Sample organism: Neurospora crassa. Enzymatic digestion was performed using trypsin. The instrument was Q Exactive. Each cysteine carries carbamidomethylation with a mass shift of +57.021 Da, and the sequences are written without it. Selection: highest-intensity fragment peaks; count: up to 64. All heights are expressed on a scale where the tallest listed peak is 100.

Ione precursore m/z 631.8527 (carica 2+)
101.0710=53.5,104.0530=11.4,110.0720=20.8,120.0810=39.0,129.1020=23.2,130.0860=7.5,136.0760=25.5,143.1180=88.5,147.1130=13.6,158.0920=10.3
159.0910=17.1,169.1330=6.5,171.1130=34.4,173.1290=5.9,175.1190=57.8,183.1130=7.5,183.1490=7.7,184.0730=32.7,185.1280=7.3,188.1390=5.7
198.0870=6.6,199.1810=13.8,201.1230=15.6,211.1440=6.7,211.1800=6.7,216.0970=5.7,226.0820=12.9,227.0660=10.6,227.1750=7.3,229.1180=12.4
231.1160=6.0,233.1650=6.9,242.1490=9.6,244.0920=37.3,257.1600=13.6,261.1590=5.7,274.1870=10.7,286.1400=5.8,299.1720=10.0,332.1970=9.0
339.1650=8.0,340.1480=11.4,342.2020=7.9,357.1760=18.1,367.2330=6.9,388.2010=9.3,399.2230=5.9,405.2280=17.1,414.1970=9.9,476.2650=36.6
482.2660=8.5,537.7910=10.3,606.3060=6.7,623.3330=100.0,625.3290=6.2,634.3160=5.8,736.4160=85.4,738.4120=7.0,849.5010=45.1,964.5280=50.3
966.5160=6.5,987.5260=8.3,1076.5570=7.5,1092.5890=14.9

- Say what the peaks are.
  175.1190 [y1+], 274.1870 [y2+], 405.2280 [y3+], 476.2650 [y4+], 623.3330 [y5+], 736.4160 [y6+], 849.5010 [y7+], 964.5280 [y8+], 1092.5890 [y9+], 171.1130 [b2+], 299.1720 [b3+], 414.1970 [b4+], 158.0920 [y1-NH3+], 257.1600 [y2-NH3+], 388.2010 [y3-NH3+], 606.3060 [y5-NH3+], 537.7910 [y9-H2O++], 143.1180 [a2+], 199.1810 [int LL-CO], 201.1230 [int DL-CO], 216.0970 [int QD-CO], 227.1750 [int LL], 229.1180 [int DL], 231.1160 [int MV], 233.1650 [int LF-CO], 242.1490 [int LQ], 244.0920 [int QD], 261.1590 [int LF], 332.1970 [int LFA], 342.2020 [int DLL], 357.1760 [int LQD], 101.0710 [imm. Q], 104.0530 [imm. M], 120.0810 [imm. F]

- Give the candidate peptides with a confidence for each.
  GLQDLLFAMVR
Certainty: almost certain

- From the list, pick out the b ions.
  b2, b3 and b4.

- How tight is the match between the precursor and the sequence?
  +4.4 ppm, based on a calculated m/z of 631.8499.

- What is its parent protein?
  Beta-N-acetylglucosaminidase (NCU04726, Q7S6H8), residues 596 to 606.

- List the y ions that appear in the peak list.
  y1, y2, y3, y4, y5, y6, y7, y8 and y9.